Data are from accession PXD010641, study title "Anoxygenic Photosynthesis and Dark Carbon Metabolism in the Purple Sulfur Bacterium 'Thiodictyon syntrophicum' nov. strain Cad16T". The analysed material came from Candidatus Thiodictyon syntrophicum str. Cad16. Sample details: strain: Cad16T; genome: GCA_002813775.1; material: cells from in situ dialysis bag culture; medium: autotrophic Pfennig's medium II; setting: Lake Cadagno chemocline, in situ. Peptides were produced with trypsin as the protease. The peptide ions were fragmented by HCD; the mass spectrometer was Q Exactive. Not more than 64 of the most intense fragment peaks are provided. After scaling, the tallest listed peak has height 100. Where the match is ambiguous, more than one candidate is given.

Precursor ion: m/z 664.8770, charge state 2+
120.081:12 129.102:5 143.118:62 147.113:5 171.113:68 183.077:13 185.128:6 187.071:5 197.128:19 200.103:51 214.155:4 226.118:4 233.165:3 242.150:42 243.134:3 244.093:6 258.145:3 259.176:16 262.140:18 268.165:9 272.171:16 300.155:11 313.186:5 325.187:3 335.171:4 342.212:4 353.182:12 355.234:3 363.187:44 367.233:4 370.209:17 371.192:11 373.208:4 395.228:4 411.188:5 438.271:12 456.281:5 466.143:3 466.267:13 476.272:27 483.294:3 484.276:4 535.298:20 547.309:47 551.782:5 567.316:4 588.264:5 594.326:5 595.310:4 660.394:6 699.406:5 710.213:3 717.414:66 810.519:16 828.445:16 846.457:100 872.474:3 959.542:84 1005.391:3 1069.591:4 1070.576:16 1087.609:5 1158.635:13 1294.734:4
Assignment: GLAQIEGIALTDK
Posterior probability: 99%
Modified residues: none; Chemical formula: C58H101N15O20; Calculated mass: 1327.7347 Da; Mass error: +3.5 ppm; Matched intensity: 81%; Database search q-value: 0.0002; Protein: Sulfurtransferase (THSYN_22565, A0A2K8UD37); Measured neutral mass: 1327.739 Da; Order not shown by the fragments: G1-L2
Peak labels:
120.081 12 ?
129.102 5 y1-H2O+
143.118 62 a2+
147.113 5 y1+
171.113 68 b2+
183.077 13 ?
185.128 6 int(LA)
187.071 5 int(EG)
197.128 19 ?
200.103 51 int(AQ)
214.155 4 a3+
226.118 4 ?
233.165 3 ?
242.150 42 b3+
243.134 3 int(IE)
244.093 6 ?
258.145 3 ?
259.176 16 ?
262.140 18 y2+
268.165 9 ?
272.171 16 ?
300.155 11 int(IEG)
313.186 5 int(LAQ)
325.187 3 ?
335.171 4 ?
342.212 4 a4+
353.182 12 b4-NH3+
355.234 3 int(GIAL)
363.187 44 y3+
367.233 4 ?
370.209 17 b4+
371.192 11 int(QIE)
373.208 4 ?
395.228 4 ?
411.188 5 ?
438.271 12 ?
456.281 5 ?
466.143 3 ?
466.267 13 b5-NH3+
476.272 27 y4+
483.294 3 b5+
484.276 4 ?
535.298 20 y10-H2O++
547.309 47 y5+
551.782 5 ?
567.316 4 ?
588.264 5 ?
594.326 5 b6-H2O+
595.310 4 b6-NH3+
660.394 6 y6+
699.406 5 y7-H2O+
710.213 3 ?
717.414 66 y7+
810.519 16 ?
828.445 16 y8-H2O+
846.457 100 y8+
872.474 3 ?
959.542 84 y9+
1005.391 3 ?
1069.591 4 y10-H2O+
1070.576 16 y10-NH3+
1087.609 5 y10+
1158.635 13 y11+
1294.734 4 ?